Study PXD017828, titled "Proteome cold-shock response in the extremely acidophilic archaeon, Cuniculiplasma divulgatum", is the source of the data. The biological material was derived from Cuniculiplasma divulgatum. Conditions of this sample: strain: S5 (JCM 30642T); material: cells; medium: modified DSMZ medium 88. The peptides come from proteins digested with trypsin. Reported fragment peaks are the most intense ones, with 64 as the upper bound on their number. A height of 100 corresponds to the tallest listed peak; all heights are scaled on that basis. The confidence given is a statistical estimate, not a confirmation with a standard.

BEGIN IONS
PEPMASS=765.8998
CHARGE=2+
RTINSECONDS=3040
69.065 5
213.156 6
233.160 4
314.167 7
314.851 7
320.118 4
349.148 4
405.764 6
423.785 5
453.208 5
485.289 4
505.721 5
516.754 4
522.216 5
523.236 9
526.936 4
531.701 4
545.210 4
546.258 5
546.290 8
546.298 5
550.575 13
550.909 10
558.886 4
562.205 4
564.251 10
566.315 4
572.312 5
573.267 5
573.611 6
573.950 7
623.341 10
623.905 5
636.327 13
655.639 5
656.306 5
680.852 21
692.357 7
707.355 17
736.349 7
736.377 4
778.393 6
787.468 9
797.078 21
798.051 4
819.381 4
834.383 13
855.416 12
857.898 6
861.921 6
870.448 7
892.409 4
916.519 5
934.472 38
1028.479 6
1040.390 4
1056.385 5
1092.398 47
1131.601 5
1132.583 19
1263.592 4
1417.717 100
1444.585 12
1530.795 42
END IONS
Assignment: LGDLSEEKIEEIR 0.99
PTMs: none
Elemental formula: C65H111N17O25
Cleavages seen: 7 of 12
Peak annotations:
m/z 1417.72: y12
m/z 1530.80: parent
m/z 680.85: y11++
m/z 1132.58: y9
m/z 855.42: b8-NH3
m/z 623.34: y10++
m/z 787.47: y6
m/z 546.29: y4
m/z 916.52: y7